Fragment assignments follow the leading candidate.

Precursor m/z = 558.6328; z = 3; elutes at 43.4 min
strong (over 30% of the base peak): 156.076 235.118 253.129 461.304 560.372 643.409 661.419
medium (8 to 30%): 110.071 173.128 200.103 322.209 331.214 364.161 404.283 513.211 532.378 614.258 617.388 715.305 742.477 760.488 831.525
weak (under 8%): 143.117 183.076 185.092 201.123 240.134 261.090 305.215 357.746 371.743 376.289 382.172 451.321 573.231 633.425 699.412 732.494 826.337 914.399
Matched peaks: 156.076 (y(1) +H), 253.129 (y(2) +P), 382.172 (y(3) +E), 513.211 (y(4) +M), 614.258 (y(5) +T), 715.305 (y(6) +T), 914.399 (y(8) +AQ), 404.283 (b(1) +[TMTpro]-V), 461.304 (b(2) +G), 560.372 (b(3) +V), 661.419 (b(4) +T), 760.488 (b(5) +V), 831.525 (b(6) +A), 235.118 (y(2)-H2O), 364.161 (y(3)-H2O), 826.337 (y(7)-NH3), 643.409 (b(4)-H2O), 742.477 (b(5)-H2O), 376.289 (a(1)), 532.378 (a(3)), 633.425 (a(4)), 732.494 (a(5)), 173.128 (VT-CO internal), 200.103 (AQ internal), 201.123 (VT internal), 261.090 (ME internal), 110.071 (immonium H), 305.215 (intact tag)
Ranking:
1) [TMTpro]-VGVTVAQTTMEPH (0.99)
Mods: a TMTpro tag on the N-terminus
Intensity explained: 89%
From protein: Glutamine--tRNA ligase (QARS1, P47897)
Location: 539-551
Neutral mass: 1672.877 Da
Peptide ends: one end was not made by the enzyme

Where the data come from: The sample was taken from Homo sapiens. The sample: material: cells. Protein digestion was performed with trypsin. Fragment ions were generated by HCD.